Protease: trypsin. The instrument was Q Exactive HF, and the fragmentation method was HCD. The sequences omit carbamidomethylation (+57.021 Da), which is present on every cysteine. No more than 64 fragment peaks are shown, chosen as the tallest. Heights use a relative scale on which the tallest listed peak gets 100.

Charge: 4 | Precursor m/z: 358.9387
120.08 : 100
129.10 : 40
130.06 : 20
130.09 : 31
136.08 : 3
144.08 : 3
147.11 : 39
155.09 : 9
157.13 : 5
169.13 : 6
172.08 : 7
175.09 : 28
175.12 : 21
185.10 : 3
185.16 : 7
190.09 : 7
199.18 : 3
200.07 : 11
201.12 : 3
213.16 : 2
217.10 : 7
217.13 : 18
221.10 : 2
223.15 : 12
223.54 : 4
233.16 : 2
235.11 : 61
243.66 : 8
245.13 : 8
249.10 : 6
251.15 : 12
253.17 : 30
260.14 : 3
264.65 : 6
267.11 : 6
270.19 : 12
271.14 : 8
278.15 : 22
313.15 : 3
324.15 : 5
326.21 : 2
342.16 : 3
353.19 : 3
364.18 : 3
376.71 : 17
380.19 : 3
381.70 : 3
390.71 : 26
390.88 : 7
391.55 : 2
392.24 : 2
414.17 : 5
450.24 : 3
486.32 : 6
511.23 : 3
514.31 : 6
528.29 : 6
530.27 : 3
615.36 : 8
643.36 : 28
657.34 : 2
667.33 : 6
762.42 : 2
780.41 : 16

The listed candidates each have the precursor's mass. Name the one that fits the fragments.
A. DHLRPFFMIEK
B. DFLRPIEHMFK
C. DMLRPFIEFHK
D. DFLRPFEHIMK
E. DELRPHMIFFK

Chosen: D (DFLRPFEHIMK). Matched b and y ions: 1 for A, 3 for B, 1 for C, 7 for D and 1 for E.

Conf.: 99%
Peak assignments: 120.08 [imm F]; 129.10 [y1-H2O]; 130.09 [y1-NH3]; 147.11 [y1]; 235.11 [a2]; 260.14 [y2-H2O]; 264.65 [y4++]; 278.15 [y2]; 353.19 [y8+++]; 380.19 [b6-NH3++]; 390.88 [y9+++]; 511.23 [int(PFEH)]; 514.31 [int(FLRP)]; 528.29 [y4]; 530.27 [int(RPFE)]; 657.34 [y5]